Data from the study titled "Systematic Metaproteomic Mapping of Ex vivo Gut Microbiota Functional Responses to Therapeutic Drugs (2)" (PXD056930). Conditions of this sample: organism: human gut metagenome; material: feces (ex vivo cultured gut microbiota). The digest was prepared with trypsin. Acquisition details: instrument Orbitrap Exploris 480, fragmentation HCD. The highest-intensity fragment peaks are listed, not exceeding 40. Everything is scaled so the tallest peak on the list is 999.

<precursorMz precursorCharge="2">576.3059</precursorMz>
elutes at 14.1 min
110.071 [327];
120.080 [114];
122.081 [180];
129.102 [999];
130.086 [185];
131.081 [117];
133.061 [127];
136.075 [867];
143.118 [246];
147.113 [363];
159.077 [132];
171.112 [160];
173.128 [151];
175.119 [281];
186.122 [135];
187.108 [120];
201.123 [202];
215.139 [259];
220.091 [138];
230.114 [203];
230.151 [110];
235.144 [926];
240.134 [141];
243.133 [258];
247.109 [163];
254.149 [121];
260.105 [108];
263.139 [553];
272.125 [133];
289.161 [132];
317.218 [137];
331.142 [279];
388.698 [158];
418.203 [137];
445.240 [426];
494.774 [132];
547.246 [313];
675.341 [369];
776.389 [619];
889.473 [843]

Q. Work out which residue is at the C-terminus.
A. Arginine, symbol R.

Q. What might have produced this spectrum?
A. YVLTKEEGGR - 0.99

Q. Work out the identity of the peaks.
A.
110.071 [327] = ?;
120.080 [114] = ?;
122.081 [180] = ?;
129.102 [999] = ?;
130.086 [185] = ?;
131.081 [117] = ?;
133.061 [127] = ?;
136.075 [867] = imm Y;
143.118 [246] = ?;
147.113 [363] = ?;
159.077 [132] = ?;
171.112 [160] = ?;
173.128 [151] = ?;
175.119 [281] = y1;
186.122 [135] = ?;
187.108 [120] = ?;
201.123 [202] = ?;
215.139 [259] = internal LT;
220.091 [138] = ?;
230.114 [203] = ?;
230.151 [110] = internal TK;
235.144 [926] = a2;
240.134 [141] = ?;
243.133 [258] = ?;
247.109 [163] = ?;
254.149 [121] = ?;
260.105 [108] = ?;
263.139 [553] = b2;
272.125 [133] = ?;
289.161 [132] = y3;
317.218 [137] = ?;
331.142 [279] = ?;
388.698 [158] = y7 2+;
418.203 [137] = y4;
445.240 [426] = y8 2+;
494.774 [132] = y9 2+;
547.246 [313] = y5;
675.341 [369] = y6;
776.389 [619] = y7;
889.473 [843] = y8

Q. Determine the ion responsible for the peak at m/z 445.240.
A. m/z 445.240 is assigned as y8 2+, that is, the last 8 residues (LTKEEGGR), charge 2+.

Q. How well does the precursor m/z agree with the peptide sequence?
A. m/z (calc) = 576.3064; error = -0.9 ppm.